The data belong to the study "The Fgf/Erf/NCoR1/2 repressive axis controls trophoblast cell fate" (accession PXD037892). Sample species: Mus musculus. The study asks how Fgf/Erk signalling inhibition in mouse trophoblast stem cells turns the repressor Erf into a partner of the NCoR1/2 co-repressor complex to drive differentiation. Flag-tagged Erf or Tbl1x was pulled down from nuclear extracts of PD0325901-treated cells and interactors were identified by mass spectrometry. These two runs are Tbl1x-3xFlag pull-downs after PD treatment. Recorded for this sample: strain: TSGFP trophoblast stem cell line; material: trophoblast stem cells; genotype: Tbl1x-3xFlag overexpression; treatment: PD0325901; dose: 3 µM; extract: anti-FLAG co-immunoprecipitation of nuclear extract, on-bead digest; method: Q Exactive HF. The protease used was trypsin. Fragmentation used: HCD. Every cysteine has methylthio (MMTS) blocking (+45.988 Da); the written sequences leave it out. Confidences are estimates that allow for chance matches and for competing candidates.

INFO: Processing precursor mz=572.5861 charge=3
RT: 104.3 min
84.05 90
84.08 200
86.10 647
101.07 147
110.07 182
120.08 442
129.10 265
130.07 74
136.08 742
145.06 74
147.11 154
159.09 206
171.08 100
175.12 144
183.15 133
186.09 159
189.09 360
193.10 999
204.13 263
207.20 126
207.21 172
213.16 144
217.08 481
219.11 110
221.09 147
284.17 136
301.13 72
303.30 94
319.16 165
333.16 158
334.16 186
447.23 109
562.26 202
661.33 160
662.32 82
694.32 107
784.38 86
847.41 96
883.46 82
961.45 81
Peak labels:
| m/z | ion |
|---|---|
| 193.10 | a2 |
| 136.08 | imm. Y |
| 120.08 | imm. F |
| 129.10 | y1-H2O |
| 159.09 | imm. W |
| 562.26 | y4 |
| 84.08 | imm. K-NH3 |
| 110.07 | imm. H |
| 661.33 | y5 |
| 186.09 | internal GQ |
| 147.11 | y1 |
| 101.07 | imm. Q |
| 221.09 | b2 |
| 284.17 | y2 |
| 447.23 | y3 |
| 847.41 | y6 |
| 84.05 | imm. Q-NH3 |
| 961.45 | y7 |
| 145.06 | internal SG |
| 301.13 | internal NW |
Top hit: GYSGQDFNWVDYHK
Conf.: 0.99
Modifications: none
Calculated monoisotopic mass: 1714.7376 Da
Mass error: -0.6 ppm
Share of listed intensity explained: 56%
Cleavages seen: 8 of 13
Residues whose order the peaks leave open: G1-Y2, S3-F7